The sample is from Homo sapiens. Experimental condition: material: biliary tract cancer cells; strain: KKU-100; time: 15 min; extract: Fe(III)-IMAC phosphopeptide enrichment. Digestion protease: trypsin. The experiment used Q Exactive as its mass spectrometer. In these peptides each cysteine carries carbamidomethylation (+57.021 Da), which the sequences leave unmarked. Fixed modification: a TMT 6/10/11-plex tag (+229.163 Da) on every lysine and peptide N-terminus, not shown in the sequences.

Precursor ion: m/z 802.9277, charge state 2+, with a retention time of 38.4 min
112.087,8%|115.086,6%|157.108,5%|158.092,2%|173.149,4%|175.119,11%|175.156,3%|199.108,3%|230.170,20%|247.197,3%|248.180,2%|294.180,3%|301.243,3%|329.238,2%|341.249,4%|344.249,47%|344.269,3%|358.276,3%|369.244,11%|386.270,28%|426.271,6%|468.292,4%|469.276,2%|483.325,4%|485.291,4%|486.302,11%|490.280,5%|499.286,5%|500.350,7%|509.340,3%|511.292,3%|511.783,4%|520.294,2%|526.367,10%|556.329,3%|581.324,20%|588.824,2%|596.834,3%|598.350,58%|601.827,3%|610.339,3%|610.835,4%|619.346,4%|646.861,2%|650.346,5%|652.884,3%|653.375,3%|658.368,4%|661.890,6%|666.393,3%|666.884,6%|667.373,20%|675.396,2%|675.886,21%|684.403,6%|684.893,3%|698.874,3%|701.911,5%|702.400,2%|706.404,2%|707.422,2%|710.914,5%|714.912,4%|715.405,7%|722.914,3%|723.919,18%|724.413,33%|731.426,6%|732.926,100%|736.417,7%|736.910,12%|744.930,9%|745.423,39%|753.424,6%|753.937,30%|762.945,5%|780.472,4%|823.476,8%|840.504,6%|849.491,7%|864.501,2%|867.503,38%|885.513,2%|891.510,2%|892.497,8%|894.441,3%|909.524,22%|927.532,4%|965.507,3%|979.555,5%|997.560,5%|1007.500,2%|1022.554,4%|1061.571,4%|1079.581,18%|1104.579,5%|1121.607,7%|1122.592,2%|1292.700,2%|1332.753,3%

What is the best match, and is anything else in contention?
1) RPDS[+79.9663]PTRPTLR 99%

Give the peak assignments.
- 112.087: Imm-R-NH3
- 157.108: y1-H2O
- 158.092: y1-NH3
- 175.119: y1
- 230.170: whole tag
- 358.276: a1
- 386.270: b1
- 468.292: y4-H2O
- 469.276: y4-NH3
- 483.325: b2
- 486.302: y4
- 511.292: b7-H3PO4²⁺
- 581.324: b3-NH3
- 598.350: b3
- 610.339: b9-H3PO4²⁺
- 610.835: b9-H3PO4²⁺ 13C
- 666.393: int. PTRPTL
- 666.884: b10-H3PO4²⁺
- 667.373: b4-H3PO4
- 753.937: parent-H3PO4²⁺
- 823.476: y7-NH3
- 840.504: y7
- 909.524: y8-H3PO4
- 1007.500: y8
- 1121.607: y10-H3PO4
- 1332.753: b10-H3PO4

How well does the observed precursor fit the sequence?
Taking 802.9272 as the calculated m/z, the error equals +0.6 ppm.

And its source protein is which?
[F-actin]-monooxygenase MICAL3 (MICAL3, Q7RTP6), residues 1646 to 1656.

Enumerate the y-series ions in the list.
y1, y4, y7 and y8.

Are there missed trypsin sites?
No site was missed.